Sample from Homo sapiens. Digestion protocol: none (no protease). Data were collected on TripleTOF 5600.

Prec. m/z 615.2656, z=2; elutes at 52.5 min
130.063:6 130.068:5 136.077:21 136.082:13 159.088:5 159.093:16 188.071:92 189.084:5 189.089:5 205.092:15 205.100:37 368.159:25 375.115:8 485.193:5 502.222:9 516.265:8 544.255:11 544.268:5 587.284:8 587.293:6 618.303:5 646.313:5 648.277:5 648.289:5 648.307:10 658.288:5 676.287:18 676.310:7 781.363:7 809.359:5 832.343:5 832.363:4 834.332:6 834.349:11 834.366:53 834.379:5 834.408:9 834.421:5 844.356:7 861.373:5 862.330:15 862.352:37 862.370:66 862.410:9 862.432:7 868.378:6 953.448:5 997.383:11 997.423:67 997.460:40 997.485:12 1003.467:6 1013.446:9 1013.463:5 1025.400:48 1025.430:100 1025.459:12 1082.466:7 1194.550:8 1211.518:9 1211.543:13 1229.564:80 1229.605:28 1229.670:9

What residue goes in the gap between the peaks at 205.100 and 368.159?
The gap amounts to 163.059; the matching residue is tyrosine (Y) at residue mass 163.063.

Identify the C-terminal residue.
W, that is, tryptophan.

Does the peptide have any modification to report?
None.

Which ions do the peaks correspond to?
[(205.10, "y1 +W"), (368.16, "y2 +Y"), (1013.45, "y7"), (502.22, "b4"), (676.29, "b6 +SS"), (862.37, "b7 +W"), (1025.43, "b8 +Y"), (485.19, "b4-NH3"), (844.36, "b7-H2O"), (189.09, "a2"), (648.29, "a6"), (834.37, "a7"), (997.42, "a8"), (136.08, "immonium Y"), (159.09, "immonium W")]

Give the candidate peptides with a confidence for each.
1. SEERSSWYW (almost certain, 99%)

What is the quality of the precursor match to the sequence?
Theoretical m/z 615.2647; mass error +1.4 ppm.

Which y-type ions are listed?
y1, y2 and y7.